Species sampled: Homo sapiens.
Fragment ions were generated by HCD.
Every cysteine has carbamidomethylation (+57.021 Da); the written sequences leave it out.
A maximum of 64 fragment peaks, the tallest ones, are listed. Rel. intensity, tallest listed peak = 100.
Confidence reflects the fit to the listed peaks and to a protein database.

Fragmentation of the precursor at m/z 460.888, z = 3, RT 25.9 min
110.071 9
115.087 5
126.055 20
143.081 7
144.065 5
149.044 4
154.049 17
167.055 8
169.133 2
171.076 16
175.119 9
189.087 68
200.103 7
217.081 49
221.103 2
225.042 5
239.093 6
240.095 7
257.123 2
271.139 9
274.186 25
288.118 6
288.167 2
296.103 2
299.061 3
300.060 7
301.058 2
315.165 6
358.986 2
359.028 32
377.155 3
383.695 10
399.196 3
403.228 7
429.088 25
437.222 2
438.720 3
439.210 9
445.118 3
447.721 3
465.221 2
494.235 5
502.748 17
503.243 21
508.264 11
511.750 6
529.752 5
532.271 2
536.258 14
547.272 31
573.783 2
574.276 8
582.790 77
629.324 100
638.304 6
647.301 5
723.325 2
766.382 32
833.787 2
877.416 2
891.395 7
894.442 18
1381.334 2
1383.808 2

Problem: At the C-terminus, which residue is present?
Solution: The residue is arginine (R).

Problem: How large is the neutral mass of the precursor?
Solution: The m/z less the proton mass (1.00728), all multiplied by 3, is 1379.642 Da.

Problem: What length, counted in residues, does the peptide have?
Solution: The peptide has 12 residues.

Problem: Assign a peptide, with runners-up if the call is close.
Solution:
  SEAAQQHPEEVR 99%

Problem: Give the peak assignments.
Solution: 110.071 -> immonium H, 115.087 -> AA-CO internal, 143.081 -> AA internal, 175.119 -> y1, 189.087 -> a2, 200.103 -> AQ internal, 217.081 -> b2, 257.123 -> QQ internal, 271.139 -> AAQ internal, 274.186 -> y2, 288.118 -> b3, 315.165 -> y5++, 383.695 -> y6++, 399.196 -> AAQQ internal, 403.228 -> y3, 438.720 -> y7-H2O++, 439.210 -> y7-NH3++, 447.721 -> y7++, 465.221 -> AQQH internal, 502.748 -> y8-H2O++, 503.243 -> y8-NH3++, 511.750 -> y8++, 532.271 -> y4, 547.272 -> y9++, 573.783 -> y10-H2O++, 574.276 -> y10-NH3++, 582.790 -> y10++, 629.324 -> y5, 638.304 -> y11-H2O++, 766.382 -> y6, 877.416 -> y7-NH3, 894.442 -> y7

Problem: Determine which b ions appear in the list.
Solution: b2 and b3.